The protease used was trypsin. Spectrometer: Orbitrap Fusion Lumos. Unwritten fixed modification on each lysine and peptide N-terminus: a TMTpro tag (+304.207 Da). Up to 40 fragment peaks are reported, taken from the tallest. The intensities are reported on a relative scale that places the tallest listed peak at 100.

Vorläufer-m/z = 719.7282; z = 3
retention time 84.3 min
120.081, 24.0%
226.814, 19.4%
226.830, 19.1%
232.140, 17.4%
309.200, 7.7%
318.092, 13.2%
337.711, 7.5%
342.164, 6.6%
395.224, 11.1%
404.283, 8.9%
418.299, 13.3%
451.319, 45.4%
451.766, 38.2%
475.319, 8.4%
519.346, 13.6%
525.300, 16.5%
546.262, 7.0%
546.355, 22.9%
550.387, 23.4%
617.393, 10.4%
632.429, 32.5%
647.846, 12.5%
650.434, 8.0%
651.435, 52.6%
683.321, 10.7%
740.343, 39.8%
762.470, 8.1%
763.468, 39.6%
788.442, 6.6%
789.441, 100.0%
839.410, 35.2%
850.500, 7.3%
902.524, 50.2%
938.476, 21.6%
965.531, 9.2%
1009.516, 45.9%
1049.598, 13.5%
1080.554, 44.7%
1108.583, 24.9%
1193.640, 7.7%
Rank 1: VAAAGDLFVAVVGHQADGR - firm
Mods: only the fixed ones; Formula: C89[13C]7H154N26[15N]2O28; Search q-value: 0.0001; Observed mass: 2156.163 Da; Order taken from the database: G5-D6, Q15-D17, G18-R19
Annotation: 120.081 immonium F; 232.140 y2; 342.164 y6²⁺; 404.283 b1; 475.319 b2; 546.262 y5; 546.355 b3; 617.393 b4; 683.321 y6; 740.343 y7; 789.441 b6; 839.410 y8; 902.524 b7; 938.476 y9; 1009.516 y10; 1049.598 b8; 1108.583 y11
Apparently also in the isolation window: LTLMSDDLTNVTVK, charge 3, m/z 720.08; its peaks: 451.319 y1; 519.346 b2; 550.387 y2; 632.429 b3; 651.435 y3; 763.468 b4; 850.500 b5; 965.531 b6; 1080.554 b7; 1193.640 b8